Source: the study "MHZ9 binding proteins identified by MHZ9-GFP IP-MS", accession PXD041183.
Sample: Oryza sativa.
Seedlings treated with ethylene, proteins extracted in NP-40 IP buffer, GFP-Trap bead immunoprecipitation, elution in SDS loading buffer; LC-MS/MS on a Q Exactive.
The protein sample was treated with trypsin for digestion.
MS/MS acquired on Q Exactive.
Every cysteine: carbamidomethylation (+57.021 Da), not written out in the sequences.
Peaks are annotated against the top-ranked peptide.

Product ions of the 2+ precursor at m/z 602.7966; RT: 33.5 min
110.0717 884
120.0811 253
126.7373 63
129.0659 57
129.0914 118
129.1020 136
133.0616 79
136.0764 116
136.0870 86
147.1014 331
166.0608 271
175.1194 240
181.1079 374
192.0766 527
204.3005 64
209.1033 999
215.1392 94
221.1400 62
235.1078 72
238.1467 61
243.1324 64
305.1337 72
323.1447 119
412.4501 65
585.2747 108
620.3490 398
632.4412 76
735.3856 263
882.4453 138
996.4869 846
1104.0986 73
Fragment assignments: 209.1033 = b2, 110.0717 = imm. H, 996.4869 = y8, 620.3490 = y5, 181.1079 = a2, 735.3856 = y6, 120.0811 = imm. F, 175.1194 = y1, 882.4453 = y7, 323.1447 = b3, 305.1337 = b3-18
Ranking:
  AHNFDVQAFR: 99%
PTMs: none
Error: +0.1 ppm
Explained intensity: 65%
Bond coverage: 5 of 9
Source protein: Beta-ureidopropionase (OJ1753_E03.112, B9FX93)
Taxon: Oryza sativa
Observed mass: 1203.579 Da
Stretches of unproven order: A1-H2, V6-F9